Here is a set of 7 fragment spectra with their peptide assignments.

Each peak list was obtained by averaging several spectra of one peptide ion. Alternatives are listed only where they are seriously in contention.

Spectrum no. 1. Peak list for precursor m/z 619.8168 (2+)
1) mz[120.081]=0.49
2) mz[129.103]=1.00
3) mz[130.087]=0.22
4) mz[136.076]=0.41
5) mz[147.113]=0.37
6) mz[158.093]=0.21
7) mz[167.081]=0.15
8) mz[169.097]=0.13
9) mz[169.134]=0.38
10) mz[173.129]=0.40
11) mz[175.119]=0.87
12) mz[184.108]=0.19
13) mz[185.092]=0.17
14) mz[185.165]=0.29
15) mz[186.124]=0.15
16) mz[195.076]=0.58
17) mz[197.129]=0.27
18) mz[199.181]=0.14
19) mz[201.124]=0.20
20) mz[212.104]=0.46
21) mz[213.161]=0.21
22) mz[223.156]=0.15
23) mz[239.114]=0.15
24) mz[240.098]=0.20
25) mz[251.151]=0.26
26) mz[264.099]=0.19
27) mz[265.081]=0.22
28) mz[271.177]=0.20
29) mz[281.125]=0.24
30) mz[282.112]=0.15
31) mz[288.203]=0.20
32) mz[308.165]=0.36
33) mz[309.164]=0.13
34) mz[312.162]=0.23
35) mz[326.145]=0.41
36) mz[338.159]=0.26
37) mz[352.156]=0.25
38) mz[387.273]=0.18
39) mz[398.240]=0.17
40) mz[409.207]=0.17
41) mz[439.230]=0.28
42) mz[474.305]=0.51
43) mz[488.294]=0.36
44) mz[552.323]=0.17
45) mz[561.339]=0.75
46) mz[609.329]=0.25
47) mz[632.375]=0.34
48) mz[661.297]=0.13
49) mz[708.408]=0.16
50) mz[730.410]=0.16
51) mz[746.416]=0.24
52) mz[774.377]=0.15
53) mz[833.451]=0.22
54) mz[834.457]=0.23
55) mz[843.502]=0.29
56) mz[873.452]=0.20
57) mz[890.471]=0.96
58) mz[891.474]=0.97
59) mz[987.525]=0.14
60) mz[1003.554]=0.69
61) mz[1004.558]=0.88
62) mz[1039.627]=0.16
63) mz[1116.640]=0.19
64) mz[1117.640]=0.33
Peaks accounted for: 147.113 y1, 409.207 y3, 609.329 y5, 708.408 y6, 201.124 b2, 129.103 y1-H2O, 130.087 y1-NH3, 173.129 a2, 120.081 imm F
Possible sequences:
* ISTDNVSLFDK (90%)
Cleavages seen: 5 of 10 | Stretches of unproven order: I1-S2, T3-N5, S7-L8, F9-D10

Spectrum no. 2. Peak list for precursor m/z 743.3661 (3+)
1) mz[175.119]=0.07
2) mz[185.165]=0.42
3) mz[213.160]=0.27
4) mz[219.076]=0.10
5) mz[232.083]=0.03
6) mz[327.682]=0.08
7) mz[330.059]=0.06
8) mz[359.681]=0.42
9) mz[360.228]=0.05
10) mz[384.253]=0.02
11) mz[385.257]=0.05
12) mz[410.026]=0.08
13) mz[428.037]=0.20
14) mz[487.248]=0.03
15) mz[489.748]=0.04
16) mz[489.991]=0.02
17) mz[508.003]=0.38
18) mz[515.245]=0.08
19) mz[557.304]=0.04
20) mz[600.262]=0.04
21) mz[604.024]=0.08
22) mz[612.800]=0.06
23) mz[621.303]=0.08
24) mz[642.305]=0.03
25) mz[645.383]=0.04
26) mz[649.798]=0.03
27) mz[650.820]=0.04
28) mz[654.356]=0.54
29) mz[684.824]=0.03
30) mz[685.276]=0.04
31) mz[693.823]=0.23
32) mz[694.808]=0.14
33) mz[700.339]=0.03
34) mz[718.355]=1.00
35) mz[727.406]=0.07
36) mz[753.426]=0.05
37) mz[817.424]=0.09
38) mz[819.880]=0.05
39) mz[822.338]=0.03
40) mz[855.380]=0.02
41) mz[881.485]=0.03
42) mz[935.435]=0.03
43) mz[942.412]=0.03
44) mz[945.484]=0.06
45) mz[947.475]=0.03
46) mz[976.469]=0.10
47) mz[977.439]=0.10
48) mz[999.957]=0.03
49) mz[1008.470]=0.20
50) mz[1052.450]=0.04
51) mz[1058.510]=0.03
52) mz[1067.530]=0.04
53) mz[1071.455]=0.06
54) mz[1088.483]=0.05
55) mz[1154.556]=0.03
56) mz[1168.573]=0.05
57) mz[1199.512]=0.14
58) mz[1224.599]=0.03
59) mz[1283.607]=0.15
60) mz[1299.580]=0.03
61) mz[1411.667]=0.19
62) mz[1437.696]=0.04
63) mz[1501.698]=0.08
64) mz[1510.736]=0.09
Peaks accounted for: 175.119 y1, 621.303 y5, 718.355 y6, 359.681 y6++, 817.424 y7, 945.484 y8, 1501.698 y13, 819.880 y14++, 1008.470 y17++, 213.160 b2, 360.228 b3, 1067.530 b9, 1154.556 b10, 1283.607 b11, 642.305 b11++, 1411.667 b12, 1510.736 b13, 557.304 y5-CH4SO, 654.356 y6-CH4SO, 700.339 y6-H2O, 327.682 y6-CH4SO++, 753.426 y7-CH4SO, 881.485 y8-CH4SO, 693.823 y12-H2O++, 1437.696 y13-CH4SO, 976.469 y17-CH4SO++, 999.957 y17-NH3++, 185.165 a2, 515.245 internal FMVH, 685.276 internal PDQSEQ
Possible sequences:
* IVFMVHPDQSEQVPGM[Oxidation]IER (99%)
Cleavages seen: 11 of 18 | Protein match: Small ribosomal subunit protein bS6 (rpsF, P02358) | Stretches of unproven order: I1-V2, M4-V5, P7-Q9, G15-E18

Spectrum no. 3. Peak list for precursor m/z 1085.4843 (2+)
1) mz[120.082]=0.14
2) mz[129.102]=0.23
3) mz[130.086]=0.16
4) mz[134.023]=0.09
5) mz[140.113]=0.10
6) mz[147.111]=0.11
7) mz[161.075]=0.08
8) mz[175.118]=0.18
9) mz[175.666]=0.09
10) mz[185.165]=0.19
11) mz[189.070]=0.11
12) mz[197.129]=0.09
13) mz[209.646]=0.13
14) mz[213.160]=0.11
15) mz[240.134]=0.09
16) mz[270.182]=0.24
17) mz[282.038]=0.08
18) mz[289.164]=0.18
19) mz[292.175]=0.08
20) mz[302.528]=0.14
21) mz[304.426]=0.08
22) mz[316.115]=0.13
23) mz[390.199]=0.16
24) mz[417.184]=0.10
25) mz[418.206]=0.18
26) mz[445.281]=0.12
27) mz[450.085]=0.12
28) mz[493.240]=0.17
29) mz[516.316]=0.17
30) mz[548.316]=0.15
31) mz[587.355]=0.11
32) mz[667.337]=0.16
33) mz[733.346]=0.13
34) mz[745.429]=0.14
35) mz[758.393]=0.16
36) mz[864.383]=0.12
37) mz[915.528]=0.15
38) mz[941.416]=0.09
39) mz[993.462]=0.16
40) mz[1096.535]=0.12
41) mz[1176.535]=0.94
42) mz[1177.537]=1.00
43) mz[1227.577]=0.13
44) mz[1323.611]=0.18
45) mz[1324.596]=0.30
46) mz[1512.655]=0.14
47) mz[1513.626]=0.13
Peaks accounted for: 175.118 y1, 289.164 y3, 418.206 y4, 733.346 y7, 864.383 y8, 1176.535 y11, 1323.611 y12, 213.160 b2, 270.182 b3, 185.165 a2, 316.115 internal EEG, 417.184 internal VGME, 120.082 imm F, 1177.537 y11 M+1
Possible sequences:
* IVGMEEGMFPSQMSLDEGGR (90%)
Cleavages seen: 9 of 19 | Protein match: DNA helicase II (uvrD, P03018) | Stretches of unproven order: I1-V2, M4-M8, P10-Q12, S14-D16

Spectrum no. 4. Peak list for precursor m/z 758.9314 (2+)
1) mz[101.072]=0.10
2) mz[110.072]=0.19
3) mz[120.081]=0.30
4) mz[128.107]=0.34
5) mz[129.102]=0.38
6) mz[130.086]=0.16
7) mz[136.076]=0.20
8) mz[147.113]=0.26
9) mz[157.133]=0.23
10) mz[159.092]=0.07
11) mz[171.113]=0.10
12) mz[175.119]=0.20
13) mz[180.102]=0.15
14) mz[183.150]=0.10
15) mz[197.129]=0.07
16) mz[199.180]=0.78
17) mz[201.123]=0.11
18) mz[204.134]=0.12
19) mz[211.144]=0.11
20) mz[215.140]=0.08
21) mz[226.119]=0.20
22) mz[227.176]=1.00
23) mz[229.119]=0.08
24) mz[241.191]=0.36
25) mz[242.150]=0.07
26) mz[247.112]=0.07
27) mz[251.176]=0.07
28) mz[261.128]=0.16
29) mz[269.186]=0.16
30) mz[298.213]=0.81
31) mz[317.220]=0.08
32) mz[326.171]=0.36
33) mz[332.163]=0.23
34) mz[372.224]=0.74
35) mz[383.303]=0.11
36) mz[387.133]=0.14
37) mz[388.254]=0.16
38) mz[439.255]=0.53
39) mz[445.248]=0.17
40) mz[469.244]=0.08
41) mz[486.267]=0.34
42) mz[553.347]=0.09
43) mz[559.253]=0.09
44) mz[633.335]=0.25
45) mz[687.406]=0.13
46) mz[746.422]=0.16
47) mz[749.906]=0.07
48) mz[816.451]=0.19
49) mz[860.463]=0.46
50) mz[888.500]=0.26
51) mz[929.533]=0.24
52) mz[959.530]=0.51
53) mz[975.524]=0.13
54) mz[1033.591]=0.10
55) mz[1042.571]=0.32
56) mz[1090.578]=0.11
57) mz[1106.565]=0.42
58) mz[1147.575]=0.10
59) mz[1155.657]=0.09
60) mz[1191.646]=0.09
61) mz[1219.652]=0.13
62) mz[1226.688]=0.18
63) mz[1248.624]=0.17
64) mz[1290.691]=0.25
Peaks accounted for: 147.113 y1, 372.224 y3, 486.267 y4, 633.335 y5, 746.422 y6, 860.463 y7, 959.530 y8, 1106.565 y9, 1219.652 y10, 1290.691 y11, 227.176 b2, 298.213 b3, 129.102 y1-H2O, 130.086 y1-NH3, 469.244 y4-NH3, 1042.571 y9-CH4SO, 1155.657 y10-CH4SO, 1226.688 y11-CH4SO, 199.180 a2, 226.119 internal PQ, 247.112 internal M[Oxidation]V, 261.128 internal IM[Oxidation], 332.163 internal AIM[Oxidation], 445.248 internal LAIM[Oxidation], 101.072 imm Q, 120.081 imm F
Possible sequences:
* ILAIM[Oxidation]VNLFNPQK (99%)
Cleavages seen: 10 of 12 | Protein match: DNA-binding transcriptional repressor Mlc (mlc, P50456) | Stretches of unproven order: P11-Q12

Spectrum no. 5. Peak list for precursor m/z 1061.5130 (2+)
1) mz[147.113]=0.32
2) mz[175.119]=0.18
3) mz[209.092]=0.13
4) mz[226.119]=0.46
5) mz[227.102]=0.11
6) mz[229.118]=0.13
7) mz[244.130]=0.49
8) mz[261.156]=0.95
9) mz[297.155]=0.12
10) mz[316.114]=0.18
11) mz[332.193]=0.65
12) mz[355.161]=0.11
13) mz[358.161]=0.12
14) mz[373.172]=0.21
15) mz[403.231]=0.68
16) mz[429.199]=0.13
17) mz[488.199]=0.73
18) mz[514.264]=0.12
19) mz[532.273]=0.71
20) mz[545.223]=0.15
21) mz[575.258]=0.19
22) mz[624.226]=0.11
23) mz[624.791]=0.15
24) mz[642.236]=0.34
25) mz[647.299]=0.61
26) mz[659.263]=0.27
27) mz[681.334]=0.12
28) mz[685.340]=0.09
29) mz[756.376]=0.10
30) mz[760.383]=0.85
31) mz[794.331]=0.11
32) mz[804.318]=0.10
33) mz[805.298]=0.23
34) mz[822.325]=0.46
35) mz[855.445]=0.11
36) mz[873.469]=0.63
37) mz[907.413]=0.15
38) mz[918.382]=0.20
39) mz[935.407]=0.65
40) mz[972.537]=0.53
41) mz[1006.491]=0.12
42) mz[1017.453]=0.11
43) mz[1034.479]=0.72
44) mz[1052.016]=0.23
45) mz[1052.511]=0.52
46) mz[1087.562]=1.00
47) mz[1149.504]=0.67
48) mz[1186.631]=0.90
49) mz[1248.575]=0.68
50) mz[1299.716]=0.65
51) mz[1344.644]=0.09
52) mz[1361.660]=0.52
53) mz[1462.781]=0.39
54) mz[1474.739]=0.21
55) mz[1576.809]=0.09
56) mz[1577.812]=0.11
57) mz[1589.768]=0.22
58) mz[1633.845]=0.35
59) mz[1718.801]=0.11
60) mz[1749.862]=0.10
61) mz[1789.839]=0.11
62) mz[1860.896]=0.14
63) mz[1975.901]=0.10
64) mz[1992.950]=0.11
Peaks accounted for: 147.113 y1, 261.156 y2, 332.193 y3, 403.231 y4, 532.273 y5, 647.299 y6, 760.383 y7, 873.469 y8, 972.537 y9, 1087.562 y10, 1186.631 y11, 1299.716 y12, 1462.781 y13, 1577.812 y14, 1749.862 y16, 244.130 b2, 373.172 b3, 488.199 b4, 545.223 b5, 1975.901 b18, 514.264 y5-H2O, 1860.896 y17-H2O, 226.119 b2-H2O, 227.102 b2-NH3, 355.161 b3-H2O, 642.236 b6-H2O, 805.298 b7-H2O, 918.382 b8-H2O, 1017.453 b9-H2O, 1344.644 b12-H2O, 1052.511 prec-H2O++, 229.118 internal LD, 316.114 internal DEA, 358.161 internal LDE, 429.199 internal LDEA
Possible sequences:
* KDEDGN[Deamidated]YLVDVILDEAANK (99%)
Cleavages seen: 17 of 18 | Protein match: 6-phosphogluconate dehydrogenase, decarboxylating (gnd, P00350) | Stretches of unproven order: K1-D2

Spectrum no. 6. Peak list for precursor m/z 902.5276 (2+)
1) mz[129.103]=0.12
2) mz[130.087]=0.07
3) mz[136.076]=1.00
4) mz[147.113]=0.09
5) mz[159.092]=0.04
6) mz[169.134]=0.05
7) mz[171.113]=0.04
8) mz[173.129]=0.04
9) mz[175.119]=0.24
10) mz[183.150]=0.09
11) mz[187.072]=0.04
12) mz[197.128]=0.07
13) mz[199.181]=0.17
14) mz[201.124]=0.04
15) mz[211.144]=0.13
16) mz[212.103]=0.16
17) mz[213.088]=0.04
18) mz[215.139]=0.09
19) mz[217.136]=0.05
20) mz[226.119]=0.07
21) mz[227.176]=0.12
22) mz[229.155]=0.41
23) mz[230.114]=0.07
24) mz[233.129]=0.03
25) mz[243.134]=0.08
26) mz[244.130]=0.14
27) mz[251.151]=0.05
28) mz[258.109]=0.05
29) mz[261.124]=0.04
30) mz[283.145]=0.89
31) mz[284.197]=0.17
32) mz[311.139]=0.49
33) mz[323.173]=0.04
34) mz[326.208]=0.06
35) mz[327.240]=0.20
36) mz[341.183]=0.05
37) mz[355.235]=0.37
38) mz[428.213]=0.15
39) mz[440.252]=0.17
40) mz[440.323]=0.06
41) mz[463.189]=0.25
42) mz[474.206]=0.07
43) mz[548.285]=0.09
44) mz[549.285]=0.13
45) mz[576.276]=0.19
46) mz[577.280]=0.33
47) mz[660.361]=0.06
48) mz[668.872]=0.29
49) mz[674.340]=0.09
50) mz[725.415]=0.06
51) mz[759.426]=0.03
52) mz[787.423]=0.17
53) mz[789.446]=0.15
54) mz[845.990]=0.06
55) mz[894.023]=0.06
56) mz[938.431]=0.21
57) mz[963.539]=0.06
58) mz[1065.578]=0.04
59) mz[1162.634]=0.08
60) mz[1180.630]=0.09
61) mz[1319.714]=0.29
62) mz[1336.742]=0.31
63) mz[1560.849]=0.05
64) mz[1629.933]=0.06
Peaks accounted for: 175.119 y1, 963.539 y7, 1336.742 y10, 668.872 y10++, 725.415 y11++, 789.446 y13++, 845.990 y14++, 227.176 b2, 284.197 b3, 355.235 b4, 1629.933 b14, 1319.714 y10-NH3, 660.361 y10-NH3++, 1560.849 y13-NH3, 199.181 a2, 327.240 a4, 894.023 prec-NH3++, 136.076 imm Y
Possible sequences:
* IIGALPYLYEINLRR (99%)
Cleavages seen: 7 of 14 | Protein match: CDP-diacylglycerol--serine O-phosphatidyltransferase PssA (pssA, P23830) | Stretches of unproven order: P6-L8, Y9-R14

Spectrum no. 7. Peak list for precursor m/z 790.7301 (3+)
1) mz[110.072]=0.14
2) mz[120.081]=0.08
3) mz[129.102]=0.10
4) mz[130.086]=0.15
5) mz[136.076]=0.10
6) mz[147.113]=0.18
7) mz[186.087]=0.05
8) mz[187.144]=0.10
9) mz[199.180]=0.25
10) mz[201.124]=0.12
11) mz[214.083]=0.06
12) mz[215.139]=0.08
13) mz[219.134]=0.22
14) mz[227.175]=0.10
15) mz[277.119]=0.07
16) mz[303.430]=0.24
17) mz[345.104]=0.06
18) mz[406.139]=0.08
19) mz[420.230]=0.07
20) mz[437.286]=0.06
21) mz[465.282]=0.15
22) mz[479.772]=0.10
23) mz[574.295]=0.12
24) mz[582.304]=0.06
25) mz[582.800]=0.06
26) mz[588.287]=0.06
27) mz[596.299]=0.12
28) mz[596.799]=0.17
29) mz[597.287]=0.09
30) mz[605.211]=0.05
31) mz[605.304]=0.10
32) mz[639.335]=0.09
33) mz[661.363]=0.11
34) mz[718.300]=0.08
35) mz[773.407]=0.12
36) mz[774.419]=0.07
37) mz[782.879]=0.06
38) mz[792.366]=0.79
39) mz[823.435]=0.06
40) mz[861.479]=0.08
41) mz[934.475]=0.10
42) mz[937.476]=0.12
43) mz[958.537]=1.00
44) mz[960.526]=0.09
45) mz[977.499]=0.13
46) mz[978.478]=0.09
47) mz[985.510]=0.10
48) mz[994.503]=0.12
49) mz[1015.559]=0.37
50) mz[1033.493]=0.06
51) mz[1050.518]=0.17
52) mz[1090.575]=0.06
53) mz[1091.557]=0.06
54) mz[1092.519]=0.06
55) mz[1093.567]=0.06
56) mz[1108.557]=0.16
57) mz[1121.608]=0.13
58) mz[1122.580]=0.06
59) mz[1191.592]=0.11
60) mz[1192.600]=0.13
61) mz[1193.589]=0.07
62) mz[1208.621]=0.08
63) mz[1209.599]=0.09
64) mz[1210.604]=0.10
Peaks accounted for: 147.113 y1, 420.230 y3, 661.363 y5, 861.479 y7, 958.537 y8, 479.772 y8++, 1121.608 y9, 1208.621 y10, 201.124 b2, 129.102 y1-H2O, 130.086 y1-NH3, 1191.592 y10-NH3, 596.299 y10-NH3++, 639.335 y11-H2O++, 597.287 b6-H2O, 136.076 imm Y, 596.799 y10-NH3++ M+1, 1192.600 y10-NH3 M+1, 1193.589 y10-NH3 M+2
Possible sequences:
* ISGWGNTKSSGSSYPSLLQC[Carbamidomethyl]LK (90%)
Cleavages seen: 8 of 21 | Stretches of unproven order: I1-S2, G3-S12, S16-L17, L18-Q19, C20-L21

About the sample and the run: The sample originates from Escherichia coli. The data were collected using HCD fragmentation.